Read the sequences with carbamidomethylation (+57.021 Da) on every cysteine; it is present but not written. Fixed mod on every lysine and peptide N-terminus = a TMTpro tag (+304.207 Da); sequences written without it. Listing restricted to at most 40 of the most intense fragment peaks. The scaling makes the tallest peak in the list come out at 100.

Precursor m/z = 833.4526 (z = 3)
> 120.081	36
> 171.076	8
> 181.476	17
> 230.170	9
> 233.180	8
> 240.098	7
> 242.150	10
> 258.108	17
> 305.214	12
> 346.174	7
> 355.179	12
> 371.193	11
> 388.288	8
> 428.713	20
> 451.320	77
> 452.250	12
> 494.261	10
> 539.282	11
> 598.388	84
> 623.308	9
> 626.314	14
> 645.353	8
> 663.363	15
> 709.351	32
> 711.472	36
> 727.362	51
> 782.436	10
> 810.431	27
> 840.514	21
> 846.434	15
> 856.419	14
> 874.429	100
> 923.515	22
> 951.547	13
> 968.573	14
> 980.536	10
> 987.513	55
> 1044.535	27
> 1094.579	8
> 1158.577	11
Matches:
- M[+15.9949]SSTFIGNSTAIQELFK: 99%
Modifications: oxidation on M1 | Formula: C99[13C]14H182N22[15N]4O34S | Monoisotopic mass: 2497.3384 Da | Share of listed intensity explained: 86% | Measured neutral mass: 2497.336 Da | Order not fixed by the main ion series: S9-I12
Matched peaks:
ion	m/z
F immonium	120.081
internal QE-H2O	240.098
internal IQ	242.150
internal QE	258.108
intact tag	305.214
internal IQE	371.193
y1+	451.320
b1+	452.250
b2+	539.282
y2+	598.388
b3+	626.314
b4-CH4SO+	663.363
b4-H2O+	709.351
y3+	711.472
b4+	727.362
b5-CH4SO+	810.431
y4+	840.514
a5+	846.434
b5-H2O+	856.419
b5+	874.429
b6-CH4SO+	923.515
y5-NH3+	951.547
y5+	968.573
y15++	980.536
b6+	987.513
b7+	1044.535
b8-CH4SO+	1094.579
b8+	1158.577

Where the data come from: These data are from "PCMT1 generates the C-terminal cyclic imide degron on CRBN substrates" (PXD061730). The study's record names Homo sapiens and Mus musculus. Experimental condition: run type: fraction series; material: hippocampus; tmt channels: wild type and Crbn knockout mice (4 each); fraction: 7. The proteins underwent trypsin digestion. Precursors were fragmented using HCD; instrument: Orbitrap Eclipse.